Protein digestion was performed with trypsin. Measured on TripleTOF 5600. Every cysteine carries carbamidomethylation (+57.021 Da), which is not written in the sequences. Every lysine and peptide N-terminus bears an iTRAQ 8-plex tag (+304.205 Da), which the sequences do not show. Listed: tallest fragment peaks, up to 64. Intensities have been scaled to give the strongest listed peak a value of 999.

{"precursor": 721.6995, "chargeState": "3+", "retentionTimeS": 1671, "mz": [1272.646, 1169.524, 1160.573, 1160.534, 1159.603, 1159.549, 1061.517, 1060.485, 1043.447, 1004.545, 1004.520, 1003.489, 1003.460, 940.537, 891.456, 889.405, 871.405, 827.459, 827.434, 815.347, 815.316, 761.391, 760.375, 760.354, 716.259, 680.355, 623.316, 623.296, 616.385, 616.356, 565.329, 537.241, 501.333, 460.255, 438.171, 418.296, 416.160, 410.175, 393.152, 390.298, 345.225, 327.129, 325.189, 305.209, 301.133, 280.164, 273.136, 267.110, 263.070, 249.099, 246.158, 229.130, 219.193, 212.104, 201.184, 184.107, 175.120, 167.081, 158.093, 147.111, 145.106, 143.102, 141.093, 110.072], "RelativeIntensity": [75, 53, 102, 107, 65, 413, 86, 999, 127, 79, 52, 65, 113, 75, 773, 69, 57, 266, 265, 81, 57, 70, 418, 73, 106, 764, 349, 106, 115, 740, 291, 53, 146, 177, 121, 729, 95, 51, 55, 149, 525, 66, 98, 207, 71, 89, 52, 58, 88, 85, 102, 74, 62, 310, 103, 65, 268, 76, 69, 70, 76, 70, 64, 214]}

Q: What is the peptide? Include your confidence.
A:
1. IM(+15.99)DPNIVGNEHYDVAR [almost certain, 99%]

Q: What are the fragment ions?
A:
| m/z | ion |
|---|---|
| 110.072 | Imm-H |
| 158.093 | y1-NH3 |
| 175.120 | y1 |
| 184.107 | internal-PN-CO |
| 212.104 | internal-PN |
| 229.130 | y2-NH3 |
| 246.158 | y2 |
| 249.099 | internal-EH-H2O |
| 263.070 | internal-M(+15.99)D |
| 267.110 | internal-EH |
| 273.136 | internal-HY-CO |
| 301.133 | internal-HY |
| 325.189 | internal-PNI |
| 327.129 | internal-DPN |
| 345.225 | y3 |
| 390.298 | a1 |
| 416.160 | internal-HYD |
| 418.296 | b1 |
| 438.171 | internal-GNEH |
| 460.255 | y4 |
| 501.333 | b2-CH4SO |
| 565.329 | b2 |
| 623.316 | y5 |
| 680.355 | b3 |
| 760.375 | y6 |
| 827.459 | b5-CH4SO |
| 871.405 | y7-H2O |
| 889.405 | y7 |
| 891.456 | b5 |
| 940.537 | b6-CH4SO |
| 1003.460 | y8 |
| 1004.545 | b6 |
| 1043.447 | y9-NH3 |
| 1060.485 | y9 |
| 1159.549 | y10 |
| 1272.646 | y11 |

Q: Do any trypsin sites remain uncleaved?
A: None were missed.

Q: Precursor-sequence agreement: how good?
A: The calculated value is m/z 721.6984, and the resulting error is +1.6 ppm.

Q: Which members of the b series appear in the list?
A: b1, b2, b3, b5 and b6.